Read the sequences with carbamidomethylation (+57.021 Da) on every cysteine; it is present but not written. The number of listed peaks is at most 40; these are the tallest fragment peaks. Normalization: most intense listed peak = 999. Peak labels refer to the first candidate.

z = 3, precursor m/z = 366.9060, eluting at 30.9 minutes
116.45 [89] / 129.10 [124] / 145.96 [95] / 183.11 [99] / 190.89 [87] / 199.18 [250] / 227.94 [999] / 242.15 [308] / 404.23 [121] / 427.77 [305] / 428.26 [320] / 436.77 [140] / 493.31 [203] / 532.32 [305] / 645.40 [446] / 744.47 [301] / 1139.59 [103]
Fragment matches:
| m/z | ion |
|---|---|
| 404.23 | y3 |
| 532.32 | y4 |
| 645.40 | y5 |
| 744.47 | y6 |
| 436.77 | y7++ |
| 493.31 | y8++ |
| 427.77 | y7-H2O++ |
| 428.26 | y7-NH3++ |
| 199.18 | a2 |
| 242.15 | LQ internal |
Rank 1: LLQVLKQTR - very high, 99%
Calculated monoisotopic mass: 1097.6921 Da
Error: +3.7 ppm
Intensity explained: 63%
Cleavages seen: 6 of 8
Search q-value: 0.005
Order not fixed by the main ion series: Q7-R9

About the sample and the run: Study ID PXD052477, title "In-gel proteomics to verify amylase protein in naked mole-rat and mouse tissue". The study covers Mus musculus and Heterocephalus glaber. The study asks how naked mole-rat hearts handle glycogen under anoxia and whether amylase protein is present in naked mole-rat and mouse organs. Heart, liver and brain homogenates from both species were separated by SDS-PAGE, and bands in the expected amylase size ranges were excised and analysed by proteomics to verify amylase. Conditions of this sample: extract: in-gel tryptic digest. Digest: trypsin. Fragment spectra were generated by HCD and measured on Orbitrap Exploris 480.